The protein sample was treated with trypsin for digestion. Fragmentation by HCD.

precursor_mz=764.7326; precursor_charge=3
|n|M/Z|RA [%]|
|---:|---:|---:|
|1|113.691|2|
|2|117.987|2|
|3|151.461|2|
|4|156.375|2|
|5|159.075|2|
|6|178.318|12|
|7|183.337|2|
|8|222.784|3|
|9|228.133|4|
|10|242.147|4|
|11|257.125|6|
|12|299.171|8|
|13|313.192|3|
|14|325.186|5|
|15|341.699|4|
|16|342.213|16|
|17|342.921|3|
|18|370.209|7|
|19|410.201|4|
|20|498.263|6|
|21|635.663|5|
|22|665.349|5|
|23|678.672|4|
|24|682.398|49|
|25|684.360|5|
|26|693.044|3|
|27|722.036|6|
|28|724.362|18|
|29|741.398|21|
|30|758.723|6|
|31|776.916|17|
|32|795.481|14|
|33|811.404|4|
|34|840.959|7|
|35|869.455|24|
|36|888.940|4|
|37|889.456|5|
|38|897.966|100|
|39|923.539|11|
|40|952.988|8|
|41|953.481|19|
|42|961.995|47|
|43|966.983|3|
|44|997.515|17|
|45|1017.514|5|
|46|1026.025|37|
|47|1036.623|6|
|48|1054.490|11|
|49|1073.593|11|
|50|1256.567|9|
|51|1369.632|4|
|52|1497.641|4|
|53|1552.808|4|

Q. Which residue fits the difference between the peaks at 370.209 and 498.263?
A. The difference is 128.054, which corresponds to glutamine (Q), residue mass 128.059.

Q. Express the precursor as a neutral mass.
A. Taking the proton mass 1.00728 off the m/z and then multiplying by 3 gives 2291.176 Da.

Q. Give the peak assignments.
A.
  682.398 y6
  341.699 y6(2+)
  795.481 y7
  923.539 y8
  1036.623 y9
  741.398 y14(2+)
  776.916 y15(2+)
  869.455 y17(2+)
  897.966 y18(2+)
  961.995 y19(2+)
  997.515 y20(2+)
  1026.025 y21(2+)
  242.147 b3
  299.171 b4
  370.209 b5
  498.263 b6
  811.404 b10
  1054.490 b13
  1256.567 b15
  889.456 y18-NH3(2+)
  952.988 y19-H2O(2+)
  953.481 y19-NH3(2+)
  1017.514 y21-NH3(2+)
  342.213 a5
  758.723 precursor-H2O(3+)
  228.133 GLG internal
  257.125 GAQ internal

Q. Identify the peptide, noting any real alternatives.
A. AGLGAQGGQAGGEMALQLPQGRPK
Est. probability: 99%
Alternatives: none found

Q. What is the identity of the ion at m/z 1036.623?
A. The ion observed at m/z 1036.623 is y9. It represents the last 9 residues (LQLPQGRPK), charge 1+.

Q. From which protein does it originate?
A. FGENESH: predicted gene_10.303 protein (FGENESH: predicted gene_10.303, A0A0K3CMA5, Rhodotorula toruloides), residues 103 to 126 (not unique: other genes encoding it, 1).